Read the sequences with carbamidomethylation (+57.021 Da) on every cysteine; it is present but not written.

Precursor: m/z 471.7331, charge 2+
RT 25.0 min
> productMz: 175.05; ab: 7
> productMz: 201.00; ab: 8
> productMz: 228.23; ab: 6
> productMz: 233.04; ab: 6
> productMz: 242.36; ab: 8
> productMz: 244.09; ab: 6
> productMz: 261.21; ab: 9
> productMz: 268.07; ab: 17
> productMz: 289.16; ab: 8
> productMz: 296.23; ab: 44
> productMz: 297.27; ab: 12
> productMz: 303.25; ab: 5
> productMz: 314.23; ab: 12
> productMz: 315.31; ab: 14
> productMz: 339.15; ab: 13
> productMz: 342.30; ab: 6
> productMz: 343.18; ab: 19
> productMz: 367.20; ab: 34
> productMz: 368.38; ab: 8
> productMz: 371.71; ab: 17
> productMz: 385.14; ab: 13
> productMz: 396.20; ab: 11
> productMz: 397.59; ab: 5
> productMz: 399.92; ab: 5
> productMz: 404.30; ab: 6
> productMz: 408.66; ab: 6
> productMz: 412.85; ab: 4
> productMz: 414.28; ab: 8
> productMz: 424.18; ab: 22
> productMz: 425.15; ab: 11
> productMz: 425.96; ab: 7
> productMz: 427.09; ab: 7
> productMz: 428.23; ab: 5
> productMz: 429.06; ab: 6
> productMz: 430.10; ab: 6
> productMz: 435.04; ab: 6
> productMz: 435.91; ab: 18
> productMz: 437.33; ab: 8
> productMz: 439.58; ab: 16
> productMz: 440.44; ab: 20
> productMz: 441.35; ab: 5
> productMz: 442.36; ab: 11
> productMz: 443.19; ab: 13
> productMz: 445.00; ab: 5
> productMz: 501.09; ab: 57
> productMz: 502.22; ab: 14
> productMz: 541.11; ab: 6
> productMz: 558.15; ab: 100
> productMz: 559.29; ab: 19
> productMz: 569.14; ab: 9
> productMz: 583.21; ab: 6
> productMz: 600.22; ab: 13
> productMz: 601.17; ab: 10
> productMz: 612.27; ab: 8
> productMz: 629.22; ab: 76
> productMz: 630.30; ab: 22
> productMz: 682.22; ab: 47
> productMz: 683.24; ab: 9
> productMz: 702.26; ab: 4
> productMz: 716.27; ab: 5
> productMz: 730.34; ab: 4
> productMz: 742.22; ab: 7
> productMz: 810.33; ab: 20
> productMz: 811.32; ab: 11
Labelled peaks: 175.05 -> y1, 289.16 -> y2, 501.09 -> y4, 558.15 -> y5, 629.22 -> y6, 315.31 -> y6++, 742.22 -> y7, 371.71 -> y7++, 201.00 -> b2, 314.23 -> b3, 385.14 -> b4, 541.11 -> y5-NH3, 612.27 -> y6-NH3, 296.23 -> b3-H2O, 367.20 -> b4-H2O, 424.18 -> b5-H2O, 368.38 -> b4-H2O 13C, 502.22 -> y4 13C, 559.29 -> y5 13C, 630.30 -> y6 13C
Likeliest peptide: EAIAGPN[Deamidated]NR - fair, 65% / EAIAGPNN[Deamidated]R - speculative, 30%
The fragments leave the site open.
Protein's organism: Pseudomonas putida
Measured neutral mass: 941.452 Da

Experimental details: The sample analysed here came from Pseudomonas putida KT2440. Experimental condition: strain: KT2440; material: PHA granules; medium: M63 nitrogen-limited minimal medium with 15 mM sodium octanoate; time: 24 hours; extract: glycerol gradient granule isolation. Cleavage enzyme: trypsin. Tandem mass spectra were obtained on LTQ Orbitrap Velos by means of CID fragmentation. Fragment tolerance: 0.5 m/z.